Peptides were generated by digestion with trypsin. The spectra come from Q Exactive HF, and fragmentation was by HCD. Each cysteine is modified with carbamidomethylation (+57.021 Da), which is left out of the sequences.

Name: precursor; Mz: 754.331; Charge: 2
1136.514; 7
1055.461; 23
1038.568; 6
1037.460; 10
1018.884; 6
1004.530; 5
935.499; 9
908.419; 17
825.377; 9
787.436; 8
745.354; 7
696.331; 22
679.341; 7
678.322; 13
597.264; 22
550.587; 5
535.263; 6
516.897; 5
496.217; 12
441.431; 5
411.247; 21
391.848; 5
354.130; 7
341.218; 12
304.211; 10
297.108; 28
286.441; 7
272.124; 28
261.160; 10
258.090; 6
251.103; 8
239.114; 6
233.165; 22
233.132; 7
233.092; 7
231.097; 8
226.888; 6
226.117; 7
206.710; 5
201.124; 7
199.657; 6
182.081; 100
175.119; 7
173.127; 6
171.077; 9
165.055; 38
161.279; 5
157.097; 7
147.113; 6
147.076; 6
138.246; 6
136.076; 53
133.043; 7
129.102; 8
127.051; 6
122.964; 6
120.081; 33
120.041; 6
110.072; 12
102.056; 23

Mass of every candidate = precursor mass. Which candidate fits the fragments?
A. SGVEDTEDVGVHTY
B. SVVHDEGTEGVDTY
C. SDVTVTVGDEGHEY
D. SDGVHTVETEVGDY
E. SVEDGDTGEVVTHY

D
Matched b and y ion counts: 1 for A, 2 for B, 1 for C, 8 for D and 1 for E.

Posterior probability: 0.99
Identified fragments: {"imm E": 102.056, "imm H": 110.072, "internal-GV-CO": 129.102, "imm Y": 136.076, "internal-GV": 157.097, "internal-TV-CO": 173.127, "y1+": 182.081, "internal-TV": 201.124, "internal-ET": 231.097, "internal-HT": 239.114, "internal-DGV": 272.124, "y2+": 297.108, "y3+": 354.130, "b5+": 496.217, "b6+": 597.264, "b7-H2O+": 678.322, "b7+": 696.331, "b8+": 825.377, "b9-H2O+": 908.419, "b10-H2O+": 1037.460, "b10+": 1055.461, "b11-H2O+": 1136.514}